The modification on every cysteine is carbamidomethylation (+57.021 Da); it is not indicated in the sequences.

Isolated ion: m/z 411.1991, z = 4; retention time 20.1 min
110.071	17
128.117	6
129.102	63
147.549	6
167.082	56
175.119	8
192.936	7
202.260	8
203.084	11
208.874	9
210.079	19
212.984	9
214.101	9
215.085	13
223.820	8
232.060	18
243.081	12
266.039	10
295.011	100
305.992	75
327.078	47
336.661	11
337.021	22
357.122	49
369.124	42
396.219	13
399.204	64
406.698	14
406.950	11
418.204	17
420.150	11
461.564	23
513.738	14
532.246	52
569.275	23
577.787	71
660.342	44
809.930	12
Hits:
- QMDIKNDHKNNER (prob. 99%)
Mods: none; Elemental formula: C65H108N24O24S; Precursor mass error: -1.0 ppm; Intensity explained: 42%; Protein match: Protein mono-ADP-ribosyltransferase PARP15 (PARP15, Q460N3); Location: 543-555; Species: Homo sapiens; Neutral mass: 1640.767 Da; Order not fixed by the main ion series: Q1-M2, D3-I4, N6-D7, N11-E12
Labelled peaks: 110.071 -> immonium H; 175.119 -> y1; 243.081 -> b2-NH3; 357.122 -> b3-H2O; 399.204 -> y6²⁺; 406.698 -> precursor-H2O⁴⁺; 406.950 -> precursor-H2O⁴⁺ M+1; 418.204 -> y3; 461.564 -> y11³⁺; 513.738 -> y8²⁺; 532.246 -> y4; 569.275 -> y9-NH3²⁺; 577.787 -> y9²⁺; 660.342 -> y5

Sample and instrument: Source species: Homo sapiens. The proteins were cleaved with trypsin. Fragmentation mode: HCD.